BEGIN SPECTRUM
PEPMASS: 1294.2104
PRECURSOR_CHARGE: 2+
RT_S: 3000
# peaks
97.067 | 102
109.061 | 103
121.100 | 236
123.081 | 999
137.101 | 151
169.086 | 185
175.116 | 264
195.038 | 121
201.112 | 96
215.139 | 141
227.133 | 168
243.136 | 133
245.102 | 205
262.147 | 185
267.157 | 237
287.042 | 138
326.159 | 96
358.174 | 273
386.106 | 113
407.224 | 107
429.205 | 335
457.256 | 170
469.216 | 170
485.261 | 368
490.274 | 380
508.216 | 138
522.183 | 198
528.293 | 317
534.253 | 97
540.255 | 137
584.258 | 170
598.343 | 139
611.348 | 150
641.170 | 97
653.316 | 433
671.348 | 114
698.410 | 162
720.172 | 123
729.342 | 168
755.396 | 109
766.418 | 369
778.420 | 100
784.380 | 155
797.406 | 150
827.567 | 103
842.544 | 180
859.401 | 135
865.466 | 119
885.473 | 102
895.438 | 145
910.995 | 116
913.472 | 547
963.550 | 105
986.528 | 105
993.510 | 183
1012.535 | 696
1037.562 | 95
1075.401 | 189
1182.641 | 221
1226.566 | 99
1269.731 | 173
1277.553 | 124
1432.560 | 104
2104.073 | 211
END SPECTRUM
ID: ELLEPM[+15.9949]LAVGLSPALTAVLYDLSR - 95%
Molecular formula: C117H195N27O36S
Explained intensity: 31%
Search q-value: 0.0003
Protein's organism: Homo sapiens
Peak assignments: 1012.54 [b9], 913.47 [b8], 653.32 [y5], 766.42 [y6], 485.26 [b4], 175.12 [y1], 1182.64 [b11], 262.15 [y2], 729.34 [b6], 215.14 [a2], 243.14 [b2], 865.47 [y7], 885.47 [a8], 1037.56 [y9]

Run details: Sample species: Homo sapiens. Recorded for this sample: strain: HEK293; material: cells; genotype: overexpression of FLAG-ANKRD55 isoform 001; extract: total protein extract, FLAG immunoprecipitate; method: nanoLC-MS/MS, LTQ Orbitrap XL, DDA CID. The proteins were cleaved with trypsin. Note that fragmentation was by CID.